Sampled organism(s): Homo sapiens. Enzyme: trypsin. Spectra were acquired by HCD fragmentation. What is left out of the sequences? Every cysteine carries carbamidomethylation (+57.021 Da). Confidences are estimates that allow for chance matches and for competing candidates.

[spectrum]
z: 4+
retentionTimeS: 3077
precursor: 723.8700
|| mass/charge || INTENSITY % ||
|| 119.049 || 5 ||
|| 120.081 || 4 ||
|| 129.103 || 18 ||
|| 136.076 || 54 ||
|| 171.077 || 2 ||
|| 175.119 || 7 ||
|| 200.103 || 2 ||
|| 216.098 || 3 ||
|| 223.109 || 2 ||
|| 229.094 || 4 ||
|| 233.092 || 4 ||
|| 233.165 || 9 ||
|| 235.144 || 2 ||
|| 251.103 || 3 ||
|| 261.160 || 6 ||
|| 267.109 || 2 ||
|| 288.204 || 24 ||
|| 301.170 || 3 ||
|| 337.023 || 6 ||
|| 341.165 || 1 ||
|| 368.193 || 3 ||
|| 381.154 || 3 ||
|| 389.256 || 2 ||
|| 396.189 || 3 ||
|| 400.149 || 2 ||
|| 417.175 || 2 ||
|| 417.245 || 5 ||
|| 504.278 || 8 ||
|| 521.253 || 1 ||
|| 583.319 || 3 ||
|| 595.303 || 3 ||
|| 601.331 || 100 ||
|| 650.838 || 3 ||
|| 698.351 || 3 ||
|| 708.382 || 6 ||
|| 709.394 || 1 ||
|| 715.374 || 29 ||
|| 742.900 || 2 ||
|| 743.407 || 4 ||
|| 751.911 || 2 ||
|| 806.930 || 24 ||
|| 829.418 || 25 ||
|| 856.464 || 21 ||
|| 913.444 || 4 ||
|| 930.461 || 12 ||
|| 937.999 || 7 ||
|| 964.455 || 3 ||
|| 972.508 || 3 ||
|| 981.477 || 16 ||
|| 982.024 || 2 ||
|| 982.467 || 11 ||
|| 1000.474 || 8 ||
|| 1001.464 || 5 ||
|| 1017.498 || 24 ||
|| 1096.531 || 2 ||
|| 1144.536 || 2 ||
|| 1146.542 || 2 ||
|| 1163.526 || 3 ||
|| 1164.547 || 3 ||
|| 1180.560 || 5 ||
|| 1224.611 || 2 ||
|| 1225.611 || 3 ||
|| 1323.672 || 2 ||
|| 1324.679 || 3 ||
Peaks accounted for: {"y1 +R": 175.119, "y2 +L": 288.204, "y3 +E": 417.245, "y4 +S": 504.278, "y5 +P": 601.331, "y5 2+": 301.170, "y6 +N": 715.374, "y7 +N": 829.418, "y8 +T": 930.461, "y9 +S": 1017.498, "y10 +Y": 1180.560, "b2 +FI": 261.160, "b3 +K": 389.256, "b11 2+": 650.838, "b13 2+ +LA": 742.900, "b14 2+ +Q": 806.930, "b15 2+ +V": 856.464, "b16 2+ +Y": 937.999, "y5-H2O": 583.319, "y6-NH3": 698.351, "y8-NH3": 913.444, "y9-NH3": 1000.474, "y10-NH3": 1163.526, "b4-NH3 2+": 235.144, "b17-H2O 2+": 972.508, "a2": 233.165, "internal AQ": 200.103, "internal TN": 216.098, "internal YS-CO": 223.109, "internal NN": 229.094, "internal YS-H2O": 233.092, "internal YS": 251.103, "internal HE": 267.109, "internal STNN": 417.175, "Imm-F": 120.081, "Imm-Y": 136.076, "b13 2+ M+1": 743.407}
ID: FIKPLSNAYHELAQVYSTNNPSELR picked at isotope +1
Confidence: 90%
Alternatives: none found
Monoisotopic mass: 2890.4614 Da
Source protein: COP9 signalosome complex subunit 3 (COPS3, Q9UNS2)
Protein's organism: Homo sapiens
Neutral mass: 2891.451 Da (M+1 peak)